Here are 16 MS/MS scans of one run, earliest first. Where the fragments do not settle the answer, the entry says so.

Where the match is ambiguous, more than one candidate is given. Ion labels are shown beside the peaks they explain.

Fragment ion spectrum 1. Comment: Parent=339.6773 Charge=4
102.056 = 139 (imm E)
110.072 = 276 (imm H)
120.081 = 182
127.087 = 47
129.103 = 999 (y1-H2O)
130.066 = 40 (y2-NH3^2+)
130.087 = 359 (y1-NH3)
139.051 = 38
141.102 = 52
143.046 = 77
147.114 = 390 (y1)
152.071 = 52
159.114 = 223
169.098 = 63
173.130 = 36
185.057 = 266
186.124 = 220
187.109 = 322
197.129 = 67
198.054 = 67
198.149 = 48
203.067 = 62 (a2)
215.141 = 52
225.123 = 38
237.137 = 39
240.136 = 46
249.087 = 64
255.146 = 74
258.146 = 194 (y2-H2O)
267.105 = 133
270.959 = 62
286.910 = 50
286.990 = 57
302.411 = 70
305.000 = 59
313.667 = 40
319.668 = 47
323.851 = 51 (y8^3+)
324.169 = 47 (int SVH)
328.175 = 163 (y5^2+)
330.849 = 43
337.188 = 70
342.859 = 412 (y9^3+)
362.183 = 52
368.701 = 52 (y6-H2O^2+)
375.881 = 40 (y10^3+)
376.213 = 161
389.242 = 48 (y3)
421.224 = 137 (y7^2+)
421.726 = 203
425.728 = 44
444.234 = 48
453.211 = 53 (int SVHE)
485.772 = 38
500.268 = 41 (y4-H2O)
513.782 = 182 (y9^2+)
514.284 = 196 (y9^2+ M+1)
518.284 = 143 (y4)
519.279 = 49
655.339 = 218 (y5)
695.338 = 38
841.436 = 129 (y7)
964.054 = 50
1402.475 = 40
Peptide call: DDVGKSVHELEK
Assignment confidence: 99%

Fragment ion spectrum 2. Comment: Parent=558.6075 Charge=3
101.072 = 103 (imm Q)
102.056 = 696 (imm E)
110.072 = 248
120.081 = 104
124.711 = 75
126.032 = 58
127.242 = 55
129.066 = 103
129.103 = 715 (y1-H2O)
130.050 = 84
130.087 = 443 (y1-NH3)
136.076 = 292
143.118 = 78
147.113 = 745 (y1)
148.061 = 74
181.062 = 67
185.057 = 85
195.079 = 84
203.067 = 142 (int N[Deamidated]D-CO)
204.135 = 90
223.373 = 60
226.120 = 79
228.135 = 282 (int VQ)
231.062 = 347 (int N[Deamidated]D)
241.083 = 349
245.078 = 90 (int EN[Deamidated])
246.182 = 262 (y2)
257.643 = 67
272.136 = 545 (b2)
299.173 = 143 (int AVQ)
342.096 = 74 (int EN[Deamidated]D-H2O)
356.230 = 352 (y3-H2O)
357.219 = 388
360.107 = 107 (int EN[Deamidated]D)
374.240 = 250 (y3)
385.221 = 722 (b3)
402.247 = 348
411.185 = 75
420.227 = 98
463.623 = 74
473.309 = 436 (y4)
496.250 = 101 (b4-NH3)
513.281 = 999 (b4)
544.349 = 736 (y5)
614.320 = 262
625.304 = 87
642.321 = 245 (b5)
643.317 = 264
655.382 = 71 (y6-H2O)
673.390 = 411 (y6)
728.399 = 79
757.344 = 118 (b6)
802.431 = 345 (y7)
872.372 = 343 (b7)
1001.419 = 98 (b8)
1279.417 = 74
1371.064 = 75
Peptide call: RDIQEN[Deamidated]DEEAVQVK
Assignment confidence: 99%

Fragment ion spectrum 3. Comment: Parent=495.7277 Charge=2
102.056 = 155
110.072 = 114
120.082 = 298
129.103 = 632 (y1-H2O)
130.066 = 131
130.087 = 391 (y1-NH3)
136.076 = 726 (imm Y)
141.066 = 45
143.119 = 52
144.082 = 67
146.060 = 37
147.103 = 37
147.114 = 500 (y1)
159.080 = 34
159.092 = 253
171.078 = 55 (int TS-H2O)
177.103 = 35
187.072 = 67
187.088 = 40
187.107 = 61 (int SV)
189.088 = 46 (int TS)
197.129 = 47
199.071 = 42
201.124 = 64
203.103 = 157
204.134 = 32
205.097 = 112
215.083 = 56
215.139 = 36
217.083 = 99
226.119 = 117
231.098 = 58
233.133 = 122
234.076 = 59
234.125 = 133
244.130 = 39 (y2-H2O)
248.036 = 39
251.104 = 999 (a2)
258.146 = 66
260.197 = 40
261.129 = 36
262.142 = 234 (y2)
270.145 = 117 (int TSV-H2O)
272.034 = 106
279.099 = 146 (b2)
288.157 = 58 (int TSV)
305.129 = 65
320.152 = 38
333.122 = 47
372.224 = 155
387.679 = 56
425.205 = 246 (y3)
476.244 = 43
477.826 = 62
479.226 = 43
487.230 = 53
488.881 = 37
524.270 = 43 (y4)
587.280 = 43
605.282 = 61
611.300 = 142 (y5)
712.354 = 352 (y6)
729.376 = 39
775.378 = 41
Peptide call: N[Deamidated]YTSVYDK
Assignment confidence: 99%

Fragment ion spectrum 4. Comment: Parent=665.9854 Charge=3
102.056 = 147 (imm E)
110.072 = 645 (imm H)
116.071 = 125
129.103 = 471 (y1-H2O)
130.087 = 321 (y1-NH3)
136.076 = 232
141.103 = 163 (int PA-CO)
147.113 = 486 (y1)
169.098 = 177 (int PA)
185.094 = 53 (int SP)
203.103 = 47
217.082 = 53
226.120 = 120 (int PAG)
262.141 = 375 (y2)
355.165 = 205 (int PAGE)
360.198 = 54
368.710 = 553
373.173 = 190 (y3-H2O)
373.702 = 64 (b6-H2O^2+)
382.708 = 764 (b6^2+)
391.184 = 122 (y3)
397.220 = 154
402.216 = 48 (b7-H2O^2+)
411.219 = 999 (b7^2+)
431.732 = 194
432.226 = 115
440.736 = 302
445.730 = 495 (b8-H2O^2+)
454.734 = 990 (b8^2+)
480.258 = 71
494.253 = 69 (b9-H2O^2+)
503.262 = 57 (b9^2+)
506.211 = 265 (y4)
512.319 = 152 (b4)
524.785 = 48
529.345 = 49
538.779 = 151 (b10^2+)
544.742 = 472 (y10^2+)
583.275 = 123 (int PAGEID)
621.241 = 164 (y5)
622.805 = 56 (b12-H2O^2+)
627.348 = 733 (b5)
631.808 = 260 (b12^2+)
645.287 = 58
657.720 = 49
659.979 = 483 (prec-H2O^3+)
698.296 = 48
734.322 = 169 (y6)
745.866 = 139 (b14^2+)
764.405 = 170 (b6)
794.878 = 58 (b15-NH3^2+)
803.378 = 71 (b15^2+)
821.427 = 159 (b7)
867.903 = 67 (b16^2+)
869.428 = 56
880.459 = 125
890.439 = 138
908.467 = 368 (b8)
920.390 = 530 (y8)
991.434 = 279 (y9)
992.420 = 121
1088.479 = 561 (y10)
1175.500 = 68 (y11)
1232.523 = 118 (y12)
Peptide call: RILEDHGSPAGEIDDEDK
Assignment confidence: 99%

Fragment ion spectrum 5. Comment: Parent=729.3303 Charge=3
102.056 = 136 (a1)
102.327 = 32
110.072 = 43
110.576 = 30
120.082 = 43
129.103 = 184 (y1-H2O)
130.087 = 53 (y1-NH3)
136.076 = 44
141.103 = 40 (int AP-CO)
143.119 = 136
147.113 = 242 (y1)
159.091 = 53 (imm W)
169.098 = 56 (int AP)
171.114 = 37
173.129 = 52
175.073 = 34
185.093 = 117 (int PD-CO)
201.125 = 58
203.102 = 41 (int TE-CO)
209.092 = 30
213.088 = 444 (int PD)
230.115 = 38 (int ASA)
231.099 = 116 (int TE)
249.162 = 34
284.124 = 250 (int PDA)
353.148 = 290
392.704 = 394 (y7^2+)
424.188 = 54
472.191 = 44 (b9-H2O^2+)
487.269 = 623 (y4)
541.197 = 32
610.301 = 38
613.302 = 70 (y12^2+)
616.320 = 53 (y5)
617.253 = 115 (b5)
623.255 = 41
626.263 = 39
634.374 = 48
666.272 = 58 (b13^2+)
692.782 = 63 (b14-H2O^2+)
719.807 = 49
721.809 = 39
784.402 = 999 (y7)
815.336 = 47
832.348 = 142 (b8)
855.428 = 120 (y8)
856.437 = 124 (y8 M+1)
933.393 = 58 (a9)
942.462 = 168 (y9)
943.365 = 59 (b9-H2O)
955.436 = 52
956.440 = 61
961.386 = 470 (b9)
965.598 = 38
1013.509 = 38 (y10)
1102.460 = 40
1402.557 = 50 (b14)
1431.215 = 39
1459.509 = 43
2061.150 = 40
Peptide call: ESREN[Deamidated]GGTEPDASAPAEPGWK
Assignment confidence: 99%

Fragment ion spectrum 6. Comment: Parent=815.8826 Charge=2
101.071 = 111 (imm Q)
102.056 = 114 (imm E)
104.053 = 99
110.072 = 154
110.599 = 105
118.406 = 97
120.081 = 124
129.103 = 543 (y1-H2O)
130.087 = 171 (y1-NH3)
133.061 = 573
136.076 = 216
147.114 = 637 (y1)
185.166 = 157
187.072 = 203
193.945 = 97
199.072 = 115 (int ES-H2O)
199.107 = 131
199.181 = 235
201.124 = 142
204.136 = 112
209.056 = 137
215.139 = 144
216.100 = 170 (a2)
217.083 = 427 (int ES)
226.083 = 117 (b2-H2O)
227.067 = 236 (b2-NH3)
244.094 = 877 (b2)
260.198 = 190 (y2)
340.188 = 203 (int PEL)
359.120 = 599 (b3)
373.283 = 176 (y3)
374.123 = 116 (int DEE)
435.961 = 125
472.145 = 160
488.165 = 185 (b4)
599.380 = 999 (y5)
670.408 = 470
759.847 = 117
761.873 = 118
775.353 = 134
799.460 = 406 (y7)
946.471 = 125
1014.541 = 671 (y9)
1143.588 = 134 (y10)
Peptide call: N[Deamidated]QDEESQEAPELLK
Assignment confidence: 75%
Alternative assignments: NQ[Deamidated]DEESQEAPELLK (25%)

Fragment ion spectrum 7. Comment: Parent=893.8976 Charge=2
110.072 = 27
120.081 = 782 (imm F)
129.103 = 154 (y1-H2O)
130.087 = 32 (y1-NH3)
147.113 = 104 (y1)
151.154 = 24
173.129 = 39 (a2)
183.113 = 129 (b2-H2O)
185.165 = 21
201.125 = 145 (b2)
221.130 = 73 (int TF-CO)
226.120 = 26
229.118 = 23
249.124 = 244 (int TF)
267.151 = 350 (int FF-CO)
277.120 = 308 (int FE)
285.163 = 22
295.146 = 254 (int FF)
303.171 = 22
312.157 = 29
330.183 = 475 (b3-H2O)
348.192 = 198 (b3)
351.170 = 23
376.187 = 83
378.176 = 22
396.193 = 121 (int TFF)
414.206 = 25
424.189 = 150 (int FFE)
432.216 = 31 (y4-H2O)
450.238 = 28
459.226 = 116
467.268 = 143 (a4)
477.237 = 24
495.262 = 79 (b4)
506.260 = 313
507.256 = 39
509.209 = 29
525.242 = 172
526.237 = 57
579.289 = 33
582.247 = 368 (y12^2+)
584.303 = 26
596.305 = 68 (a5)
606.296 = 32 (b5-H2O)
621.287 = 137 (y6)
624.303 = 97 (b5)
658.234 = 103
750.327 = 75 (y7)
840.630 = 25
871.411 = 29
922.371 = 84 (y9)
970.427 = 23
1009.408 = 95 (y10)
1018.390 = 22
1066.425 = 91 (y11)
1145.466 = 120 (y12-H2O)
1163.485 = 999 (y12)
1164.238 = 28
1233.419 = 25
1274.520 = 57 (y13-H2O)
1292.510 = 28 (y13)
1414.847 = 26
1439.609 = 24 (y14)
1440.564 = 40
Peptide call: VTFFEPGSGDENGTSN[Deamidated]K
Assignment confidence: 80%
Alternative assignments: VTFFEPGSGDEN[Deamidated]GTSNK (20%)

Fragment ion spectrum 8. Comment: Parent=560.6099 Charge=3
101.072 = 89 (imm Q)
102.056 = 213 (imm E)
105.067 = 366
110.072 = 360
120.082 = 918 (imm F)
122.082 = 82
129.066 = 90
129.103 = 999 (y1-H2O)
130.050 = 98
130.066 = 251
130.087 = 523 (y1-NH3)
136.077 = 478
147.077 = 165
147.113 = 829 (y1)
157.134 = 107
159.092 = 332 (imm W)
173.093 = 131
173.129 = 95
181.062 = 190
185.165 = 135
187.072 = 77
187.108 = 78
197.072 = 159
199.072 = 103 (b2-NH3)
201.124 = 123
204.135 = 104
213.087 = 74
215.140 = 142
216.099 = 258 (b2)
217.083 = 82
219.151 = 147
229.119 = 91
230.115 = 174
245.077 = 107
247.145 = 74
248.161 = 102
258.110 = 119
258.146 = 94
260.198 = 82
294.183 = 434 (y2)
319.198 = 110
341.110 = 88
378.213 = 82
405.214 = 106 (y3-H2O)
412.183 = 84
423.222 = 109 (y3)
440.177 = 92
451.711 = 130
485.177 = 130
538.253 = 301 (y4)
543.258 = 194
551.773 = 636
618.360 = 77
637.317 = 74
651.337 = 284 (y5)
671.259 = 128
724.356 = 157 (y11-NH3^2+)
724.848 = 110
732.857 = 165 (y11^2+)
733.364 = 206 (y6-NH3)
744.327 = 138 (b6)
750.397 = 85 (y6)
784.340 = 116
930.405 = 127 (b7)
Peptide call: SQQERDWVLN[Deamidated]EFK
Assignment confidence: 99%

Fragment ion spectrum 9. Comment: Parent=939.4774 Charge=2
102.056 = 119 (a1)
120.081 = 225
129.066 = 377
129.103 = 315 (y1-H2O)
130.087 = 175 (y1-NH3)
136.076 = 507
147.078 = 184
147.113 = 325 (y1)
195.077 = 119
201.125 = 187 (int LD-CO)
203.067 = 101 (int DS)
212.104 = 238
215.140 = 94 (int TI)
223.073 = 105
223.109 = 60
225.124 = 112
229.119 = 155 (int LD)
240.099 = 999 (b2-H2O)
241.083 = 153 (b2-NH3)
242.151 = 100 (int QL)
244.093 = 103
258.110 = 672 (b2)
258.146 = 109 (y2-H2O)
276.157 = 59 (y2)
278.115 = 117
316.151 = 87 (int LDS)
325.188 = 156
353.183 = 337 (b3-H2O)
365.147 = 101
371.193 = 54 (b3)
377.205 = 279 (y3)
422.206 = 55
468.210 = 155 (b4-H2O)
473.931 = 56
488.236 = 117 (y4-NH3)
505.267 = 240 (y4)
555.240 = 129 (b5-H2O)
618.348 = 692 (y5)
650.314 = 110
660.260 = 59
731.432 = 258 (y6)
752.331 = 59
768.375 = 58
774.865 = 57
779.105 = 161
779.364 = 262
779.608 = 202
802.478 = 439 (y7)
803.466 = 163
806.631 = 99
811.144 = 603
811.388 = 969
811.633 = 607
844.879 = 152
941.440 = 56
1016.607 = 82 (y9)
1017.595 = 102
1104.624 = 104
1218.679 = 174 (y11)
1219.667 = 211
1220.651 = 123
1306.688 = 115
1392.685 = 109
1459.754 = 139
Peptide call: EQLDSSN[Deamidated]STIAILQTEK
Assignment confidence: 99%

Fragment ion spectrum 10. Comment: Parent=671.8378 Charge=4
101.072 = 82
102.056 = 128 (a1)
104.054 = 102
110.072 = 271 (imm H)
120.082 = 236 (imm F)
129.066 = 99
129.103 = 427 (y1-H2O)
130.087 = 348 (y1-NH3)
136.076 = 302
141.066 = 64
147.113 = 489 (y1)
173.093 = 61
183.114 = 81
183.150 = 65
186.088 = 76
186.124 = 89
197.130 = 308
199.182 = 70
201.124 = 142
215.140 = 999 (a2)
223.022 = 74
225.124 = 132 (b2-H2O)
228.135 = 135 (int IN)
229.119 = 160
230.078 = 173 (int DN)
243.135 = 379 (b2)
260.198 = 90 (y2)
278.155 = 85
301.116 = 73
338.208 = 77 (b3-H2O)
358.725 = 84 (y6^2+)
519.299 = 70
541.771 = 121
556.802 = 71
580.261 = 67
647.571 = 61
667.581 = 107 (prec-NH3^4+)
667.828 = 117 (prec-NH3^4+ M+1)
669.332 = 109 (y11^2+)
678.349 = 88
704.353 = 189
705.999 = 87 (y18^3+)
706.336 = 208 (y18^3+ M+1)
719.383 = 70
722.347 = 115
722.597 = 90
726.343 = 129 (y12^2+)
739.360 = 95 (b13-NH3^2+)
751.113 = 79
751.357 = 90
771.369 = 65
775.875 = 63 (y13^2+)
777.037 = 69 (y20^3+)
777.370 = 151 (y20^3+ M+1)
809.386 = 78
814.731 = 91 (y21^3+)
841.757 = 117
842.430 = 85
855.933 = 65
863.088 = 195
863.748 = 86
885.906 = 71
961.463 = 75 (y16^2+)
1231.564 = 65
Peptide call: EIINVGHSFHVNFEDN[Deamidated]DNRSVLK
Assignment confidence: 60%
Alternative assignments: EIINVGHSFHVN[Deamidated]FEDNDNRSVLK (20%); EIINVGHSFHVNFEDNDN[Deamidated]RSVLK (10%)

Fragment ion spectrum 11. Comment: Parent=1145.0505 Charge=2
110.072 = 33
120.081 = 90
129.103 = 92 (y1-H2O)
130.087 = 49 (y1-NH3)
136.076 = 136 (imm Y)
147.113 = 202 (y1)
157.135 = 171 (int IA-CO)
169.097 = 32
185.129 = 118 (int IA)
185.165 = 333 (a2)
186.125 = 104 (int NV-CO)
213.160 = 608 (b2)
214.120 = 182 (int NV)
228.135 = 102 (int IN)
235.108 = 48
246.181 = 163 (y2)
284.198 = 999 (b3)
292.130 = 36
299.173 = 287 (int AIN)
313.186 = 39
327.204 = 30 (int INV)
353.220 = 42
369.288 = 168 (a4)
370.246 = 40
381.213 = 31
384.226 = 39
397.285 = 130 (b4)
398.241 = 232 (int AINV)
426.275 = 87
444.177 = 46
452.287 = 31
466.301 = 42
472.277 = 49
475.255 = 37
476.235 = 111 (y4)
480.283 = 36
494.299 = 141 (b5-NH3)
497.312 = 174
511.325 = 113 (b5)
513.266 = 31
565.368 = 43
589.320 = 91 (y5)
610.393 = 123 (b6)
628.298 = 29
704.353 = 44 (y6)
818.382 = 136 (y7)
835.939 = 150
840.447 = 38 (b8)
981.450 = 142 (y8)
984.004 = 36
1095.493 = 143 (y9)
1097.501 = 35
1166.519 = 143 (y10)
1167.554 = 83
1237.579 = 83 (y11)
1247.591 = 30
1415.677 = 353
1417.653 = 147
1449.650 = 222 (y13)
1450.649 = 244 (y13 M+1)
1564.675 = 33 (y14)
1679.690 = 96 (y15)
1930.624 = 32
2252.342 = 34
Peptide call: VIAINVDDPDAANYNDIN[Deamidated]DVK
Assignment confidence: 99%

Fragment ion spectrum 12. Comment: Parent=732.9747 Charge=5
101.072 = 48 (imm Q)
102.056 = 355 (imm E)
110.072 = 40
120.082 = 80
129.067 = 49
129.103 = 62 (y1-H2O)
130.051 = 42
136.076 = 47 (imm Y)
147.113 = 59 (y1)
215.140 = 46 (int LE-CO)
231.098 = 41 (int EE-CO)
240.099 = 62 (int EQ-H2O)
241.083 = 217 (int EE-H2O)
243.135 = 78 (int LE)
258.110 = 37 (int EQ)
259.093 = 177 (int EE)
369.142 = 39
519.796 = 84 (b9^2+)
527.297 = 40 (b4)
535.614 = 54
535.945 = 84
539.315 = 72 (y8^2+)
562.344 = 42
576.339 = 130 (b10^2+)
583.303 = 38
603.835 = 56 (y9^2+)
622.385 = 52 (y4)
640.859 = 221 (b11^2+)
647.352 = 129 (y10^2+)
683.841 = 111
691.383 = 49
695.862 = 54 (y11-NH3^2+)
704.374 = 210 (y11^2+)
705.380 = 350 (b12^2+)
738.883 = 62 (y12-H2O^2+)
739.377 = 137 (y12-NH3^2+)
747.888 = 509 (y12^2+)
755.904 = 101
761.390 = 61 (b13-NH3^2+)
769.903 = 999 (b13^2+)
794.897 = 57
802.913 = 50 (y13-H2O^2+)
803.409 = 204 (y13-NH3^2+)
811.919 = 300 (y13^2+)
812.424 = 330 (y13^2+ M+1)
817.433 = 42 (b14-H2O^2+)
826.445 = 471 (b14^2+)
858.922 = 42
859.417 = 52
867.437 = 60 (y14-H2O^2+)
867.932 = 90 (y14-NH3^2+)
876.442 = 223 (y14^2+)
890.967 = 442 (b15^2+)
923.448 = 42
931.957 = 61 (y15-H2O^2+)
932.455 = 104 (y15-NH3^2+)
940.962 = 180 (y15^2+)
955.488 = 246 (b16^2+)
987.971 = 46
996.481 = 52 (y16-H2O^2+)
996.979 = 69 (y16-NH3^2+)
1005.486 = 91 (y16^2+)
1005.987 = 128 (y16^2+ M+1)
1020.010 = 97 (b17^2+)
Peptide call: RQLEGRLGQLEEELEEEQSNSELLNDRYRK
Assignment confidence: 99%

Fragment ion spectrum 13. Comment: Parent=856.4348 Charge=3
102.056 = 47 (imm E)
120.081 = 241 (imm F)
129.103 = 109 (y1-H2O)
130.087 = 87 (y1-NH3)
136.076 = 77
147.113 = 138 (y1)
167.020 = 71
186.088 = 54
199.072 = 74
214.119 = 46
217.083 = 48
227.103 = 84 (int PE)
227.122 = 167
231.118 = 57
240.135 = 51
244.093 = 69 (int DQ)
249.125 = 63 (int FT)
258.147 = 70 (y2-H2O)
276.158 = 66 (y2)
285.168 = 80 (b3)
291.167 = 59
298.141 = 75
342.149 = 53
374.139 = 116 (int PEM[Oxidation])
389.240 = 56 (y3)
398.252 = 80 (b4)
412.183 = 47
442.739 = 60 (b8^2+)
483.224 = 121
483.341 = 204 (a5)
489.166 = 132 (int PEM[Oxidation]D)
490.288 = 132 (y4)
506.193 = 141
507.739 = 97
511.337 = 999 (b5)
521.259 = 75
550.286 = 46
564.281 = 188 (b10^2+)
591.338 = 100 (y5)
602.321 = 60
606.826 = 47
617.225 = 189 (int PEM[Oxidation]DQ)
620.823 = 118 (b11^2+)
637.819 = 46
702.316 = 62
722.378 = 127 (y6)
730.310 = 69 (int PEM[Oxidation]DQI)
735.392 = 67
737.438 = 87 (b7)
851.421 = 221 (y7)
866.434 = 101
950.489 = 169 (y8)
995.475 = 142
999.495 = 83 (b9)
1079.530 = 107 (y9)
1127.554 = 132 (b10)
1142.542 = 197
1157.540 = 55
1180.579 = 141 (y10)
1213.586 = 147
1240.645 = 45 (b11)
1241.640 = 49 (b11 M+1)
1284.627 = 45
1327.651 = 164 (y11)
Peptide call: GARLIPEM[Oxidation]DQIFTEVEMTTLEK
Assignment confidence: 99%

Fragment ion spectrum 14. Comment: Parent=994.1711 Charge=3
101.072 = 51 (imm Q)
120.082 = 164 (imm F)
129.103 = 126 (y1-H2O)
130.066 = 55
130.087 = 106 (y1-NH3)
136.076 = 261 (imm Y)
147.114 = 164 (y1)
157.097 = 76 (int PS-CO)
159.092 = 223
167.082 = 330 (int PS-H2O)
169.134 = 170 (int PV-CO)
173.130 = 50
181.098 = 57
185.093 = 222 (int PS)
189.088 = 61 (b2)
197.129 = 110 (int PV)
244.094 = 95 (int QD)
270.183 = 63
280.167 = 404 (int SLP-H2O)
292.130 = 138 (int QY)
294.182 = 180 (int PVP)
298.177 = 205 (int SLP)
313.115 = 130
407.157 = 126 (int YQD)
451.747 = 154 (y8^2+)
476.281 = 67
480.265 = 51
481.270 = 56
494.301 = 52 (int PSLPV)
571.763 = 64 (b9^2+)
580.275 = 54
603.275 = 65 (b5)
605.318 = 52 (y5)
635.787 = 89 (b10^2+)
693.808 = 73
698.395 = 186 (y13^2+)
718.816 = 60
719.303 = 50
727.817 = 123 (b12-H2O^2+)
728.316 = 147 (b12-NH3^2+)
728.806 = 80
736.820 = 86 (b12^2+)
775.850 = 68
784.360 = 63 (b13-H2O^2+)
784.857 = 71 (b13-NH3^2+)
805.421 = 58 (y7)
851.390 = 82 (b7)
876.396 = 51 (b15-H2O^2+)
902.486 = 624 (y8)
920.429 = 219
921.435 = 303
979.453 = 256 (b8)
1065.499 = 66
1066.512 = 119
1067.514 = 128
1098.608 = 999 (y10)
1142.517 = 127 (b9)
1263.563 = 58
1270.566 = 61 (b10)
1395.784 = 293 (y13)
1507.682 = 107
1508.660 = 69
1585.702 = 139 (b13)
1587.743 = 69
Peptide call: STEERTFQYQDSLPSLPVPSLEESLK
Assignment confidence: 99%

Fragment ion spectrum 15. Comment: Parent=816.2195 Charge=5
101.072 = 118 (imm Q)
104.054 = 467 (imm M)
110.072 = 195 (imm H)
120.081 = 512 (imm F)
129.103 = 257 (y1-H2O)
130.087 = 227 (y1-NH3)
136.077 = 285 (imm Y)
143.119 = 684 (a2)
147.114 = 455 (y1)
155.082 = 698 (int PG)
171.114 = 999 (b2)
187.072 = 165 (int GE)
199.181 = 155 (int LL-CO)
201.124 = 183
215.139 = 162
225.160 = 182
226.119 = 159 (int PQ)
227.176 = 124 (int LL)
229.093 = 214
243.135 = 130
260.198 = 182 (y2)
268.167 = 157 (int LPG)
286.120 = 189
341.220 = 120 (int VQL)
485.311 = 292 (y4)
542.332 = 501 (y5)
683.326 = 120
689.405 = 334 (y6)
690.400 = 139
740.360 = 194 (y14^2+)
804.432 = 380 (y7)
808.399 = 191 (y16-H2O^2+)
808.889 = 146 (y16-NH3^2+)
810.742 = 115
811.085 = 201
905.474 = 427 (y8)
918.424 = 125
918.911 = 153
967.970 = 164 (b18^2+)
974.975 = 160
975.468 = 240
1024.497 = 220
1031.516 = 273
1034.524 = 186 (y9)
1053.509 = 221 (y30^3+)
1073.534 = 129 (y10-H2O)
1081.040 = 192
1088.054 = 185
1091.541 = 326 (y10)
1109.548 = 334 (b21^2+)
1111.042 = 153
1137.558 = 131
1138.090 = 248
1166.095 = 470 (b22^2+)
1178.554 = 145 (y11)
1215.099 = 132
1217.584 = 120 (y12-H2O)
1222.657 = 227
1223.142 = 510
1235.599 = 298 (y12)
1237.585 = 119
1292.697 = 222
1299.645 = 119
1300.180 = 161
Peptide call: VAVN[Deamidated]GVQLHYQQTGEGDHAVLLLPGMLGSGETDFGPQLK
Assignment confidence: 70%
Alternative assignments: VAVNGVQ[Deamidated]LHYQQTGEGDHAVLLLPGMLGSGETDFGPQLK (5%); VAVNGVQLHYQQ[Deamidated]TGEGDHAVLLLPGMLGSGETDFGPQLK (5%); VAVNGVQLHYQ[Deamidated]QTGEGDHAVLLLPGMLGSGETDFGPQLK (5%)

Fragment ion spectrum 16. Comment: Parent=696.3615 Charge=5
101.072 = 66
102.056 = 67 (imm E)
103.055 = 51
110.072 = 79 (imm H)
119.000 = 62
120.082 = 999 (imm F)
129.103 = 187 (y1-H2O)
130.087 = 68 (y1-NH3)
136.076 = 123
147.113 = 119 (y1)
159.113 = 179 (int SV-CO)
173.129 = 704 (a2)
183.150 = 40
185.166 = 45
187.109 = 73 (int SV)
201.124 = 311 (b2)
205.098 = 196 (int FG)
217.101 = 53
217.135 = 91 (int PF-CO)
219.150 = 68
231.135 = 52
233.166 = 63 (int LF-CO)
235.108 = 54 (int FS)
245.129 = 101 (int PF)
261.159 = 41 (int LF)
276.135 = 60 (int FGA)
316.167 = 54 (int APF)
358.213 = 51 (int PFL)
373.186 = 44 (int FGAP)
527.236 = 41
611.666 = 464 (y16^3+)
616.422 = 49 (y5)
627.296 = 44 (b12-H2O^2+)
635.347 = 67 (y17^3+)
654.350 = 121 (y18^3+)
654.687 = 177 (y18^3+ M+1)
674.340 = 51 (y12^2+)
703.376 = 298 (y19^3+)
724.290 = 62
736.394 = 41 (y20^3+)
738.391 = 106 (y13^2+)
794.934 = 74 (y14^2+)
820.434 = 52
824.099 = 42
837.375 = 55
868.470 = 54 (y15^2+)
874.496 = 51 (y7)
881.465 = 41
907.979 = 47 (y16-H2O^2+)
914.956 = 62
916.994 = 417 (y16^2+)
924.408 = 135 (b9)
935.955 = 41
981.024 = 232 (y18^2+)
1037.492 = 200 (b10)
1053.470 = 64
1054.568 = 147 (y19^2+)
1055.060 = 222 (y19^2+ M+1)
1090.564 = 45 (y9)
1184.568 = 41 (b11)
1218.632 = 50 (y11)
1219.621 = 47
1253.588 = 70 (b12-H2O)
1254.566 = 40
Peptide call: TVIGDHGDELFSVFGAPFLKEGASEEEIRLSK
Assignment confidence: 99%

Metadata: The sample originates from Homo sapiens. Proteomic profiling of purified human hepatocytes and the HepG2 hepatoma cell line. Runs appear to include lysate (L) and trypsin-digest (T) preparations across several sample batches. Recorded for this sample: method: Q Exactive, LC-MS/MS. Peptides were produced with trypsin as the protease. Note that fragmentation was by HCD.